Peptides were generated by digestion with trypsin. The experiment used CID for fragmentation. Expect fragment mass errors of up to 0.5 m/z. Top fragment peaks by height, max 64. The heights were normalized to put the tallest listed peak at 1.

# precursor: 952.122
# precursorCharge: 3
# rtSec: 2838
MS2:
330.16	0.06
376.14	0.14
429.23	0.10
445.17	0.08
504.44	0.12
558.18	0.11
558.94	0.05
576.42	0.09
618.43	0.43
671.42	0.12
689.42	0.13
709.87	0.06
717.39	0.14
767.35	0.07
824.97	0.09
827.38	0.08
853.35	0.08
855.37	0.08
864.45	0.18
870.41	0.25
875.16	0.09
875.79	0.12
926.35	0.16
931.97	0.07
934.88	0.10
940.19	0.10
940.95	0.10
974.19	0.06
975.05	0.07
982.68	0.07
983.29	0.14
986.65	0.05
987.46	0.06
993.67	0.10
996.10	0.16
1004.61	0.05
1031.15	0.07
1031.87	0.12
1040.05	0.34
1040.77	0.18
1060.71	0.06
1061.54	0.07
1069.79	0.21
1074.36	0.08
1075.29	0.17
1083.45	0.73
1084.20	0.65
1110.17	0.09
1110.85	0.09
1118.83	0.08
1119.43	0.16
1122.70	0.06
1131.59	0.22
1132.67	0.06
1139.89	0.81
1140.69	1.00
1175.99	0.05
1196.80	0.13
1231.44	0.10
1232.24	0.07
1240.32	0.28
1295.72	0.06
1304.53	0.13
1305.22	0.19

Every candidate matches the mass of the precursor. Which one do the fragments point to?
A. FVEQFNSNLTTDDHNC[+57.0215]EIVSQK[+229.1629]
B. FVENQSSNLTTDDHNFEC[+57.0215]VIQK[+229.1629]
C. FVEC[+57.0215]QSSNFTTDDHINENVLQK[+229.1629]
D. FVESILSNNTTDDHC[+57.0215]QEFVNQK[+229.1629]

D fits best. Matched fragment ions of the b and y series: 8 for A, 13 for B, 7 for C and 25 for D.

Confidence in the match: 99%
Assignments: 504.44 [y2]; 618.43 [y3]; 717.39 [y4]; 864.45 [y5]; 993.67 [y6]; 767.35 [y10 2+]; 824.97 [y11 2+]; 875.79 [y12 2+]; 926.35 [y13 2+]; 983.29 [y14 2+]; 1040.05 [y15 2+]; 1083.45 [y16 2+]; 1139.89 [y17 2+]; 1196.80 [y18 2+]; 1304.53 [y20 2+]; 870.41 [y20 3+]; 576.42 [b5]; 689.42 [b6]; 1004.61 [b9]; 996.10 [b17 2+]; 1069.79 [b18 2+]; 1119.43 [b19 2+]; 1175.99 [b20 2+]; 1031.15 [y15-H2O 2+]; 1295.72 [y20-H2O 2+]; 445.17 [b4-H2O]; 558.18 [b5-H2O]; 671.42 [b6-H2O]; 1110.17 [b19-H2O 2+]; 376.14 [y1 or b3]; 1240.32 [y19 2+ or b21 2+]